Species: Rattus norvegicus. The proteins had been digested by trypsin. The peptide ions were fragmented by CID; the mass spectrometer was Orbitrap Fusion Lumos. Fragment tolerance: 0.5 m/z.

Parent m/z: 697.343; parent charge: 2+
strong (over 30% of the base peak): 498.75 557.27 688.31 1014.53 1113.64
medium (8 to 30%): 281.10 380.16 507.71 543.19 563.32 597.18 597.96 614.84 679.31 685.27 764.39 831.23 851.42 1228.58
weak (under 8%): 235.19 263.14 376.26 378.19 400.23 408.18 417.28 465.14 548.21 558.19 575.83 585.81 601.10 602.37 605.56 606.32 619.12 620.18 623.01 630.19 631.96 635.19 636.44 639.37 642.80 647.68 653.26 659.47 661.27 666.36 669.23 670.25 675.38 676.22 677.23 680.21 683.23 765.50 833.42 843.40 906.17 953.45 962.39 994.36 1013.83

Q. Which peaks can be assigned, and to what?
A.
m/z 281.10: y2 +DF
m/z 380.16: y3 +V
m/z 543.19: y4 +Y
m/z 630.19: y5 +S
m/z 831.23: y8 +GGS
m/z 994.36: y9 +Y
m/z 400.23: b2 +(tmt)-GL
m/z 563.32: b3 +Y
m/z 677.23: b5 +GG
m/z 764.39: b6 +S
m/z 851.42: b7 +S
m/z 1014.53: b8 +Y
m/z 1113.64: b9 +V
m/z 1228.58: b10 +D
m/z 263.14: y2-H2O
m/z 602.37: b4-H2O
m/z 659.47: b5-H2O
m/z 833.42: b7-H2O
m/z 688.31: parent-H2O^2+
m/z 765.50: b6 isotope

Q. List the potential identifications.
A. {"(tmt)-GLYGGSSYVDF": "99%"}

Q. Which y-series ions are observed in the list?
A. y2, y3, y4, y5, y8 and y9.

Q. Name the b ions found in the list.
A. b2, b3, b5, b6, b7, b8, b9 and b10.

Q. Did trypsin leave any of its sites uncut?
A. No missed cleavages.